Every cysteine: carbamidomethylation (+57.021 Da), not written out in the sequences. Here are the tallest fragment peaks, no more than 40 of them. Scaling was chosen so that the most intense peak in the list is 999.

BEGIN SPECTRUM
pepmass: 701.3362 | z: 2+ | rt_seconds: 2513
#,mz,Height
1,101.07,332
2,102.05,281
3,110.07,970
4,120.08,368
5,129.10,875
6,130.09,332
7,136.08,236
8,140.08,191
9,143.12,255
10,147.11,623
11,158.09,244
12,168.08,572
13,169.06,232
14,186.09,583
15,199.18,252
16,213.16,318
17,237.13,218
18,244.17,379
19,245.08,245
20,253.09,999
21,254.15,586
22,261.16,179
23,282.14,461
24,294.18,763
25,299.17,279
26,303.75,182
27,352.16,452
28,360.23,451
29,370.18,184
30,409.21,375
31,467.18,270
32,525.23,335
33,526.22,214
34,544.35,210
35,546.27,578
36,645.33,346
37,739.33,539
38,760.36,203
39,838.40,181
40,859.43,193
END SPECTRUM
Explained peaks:
int(HD) 253.09
Imm-H 110.07
y(1)-H2O 129.10
y(2) 294.18
y(1) 147.11
b(2) 186.09
y(4) 546.27
b(2)-H2O 168.08
b(7)-H2O 739.33
b(3)-NH3 282.14
int(DVH) 352.16
y(3) 409.21
Imm-F 120.08
y(5) 645.33
b(5)-H2O 525.23
a(1) 101.07
y(1)-NH3 130.09
Imm-E 102.05
b(3) 299.17
int(ED) 245.08
a(2) 158.09
b(2)-NH3 169.06
int(VH) 237.13
b(5)-NH3 526.22
y(6) 760.36
y(7) 859.43
b(8)-H2O 838.40
Peptide call: QGIEDVDVHDFK
Confidence in the match: confident
Precursor mass error: +0.5 ppm; Protein match: Bleomycin hydrolase (Dmel\CG1440, X2JEJ0); Residues: 433-444; Measured neutral mass: 1400.658 Da

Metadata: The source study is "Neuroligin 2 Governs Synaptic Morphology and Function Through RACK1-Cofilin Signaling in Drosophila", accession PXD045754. The biological source of the sample is Drosophila melanogaster. Conditions of this sample: extract: affinity pull-down. The proteins had been digested by trypsin. Setup: Q Exactive, HCD.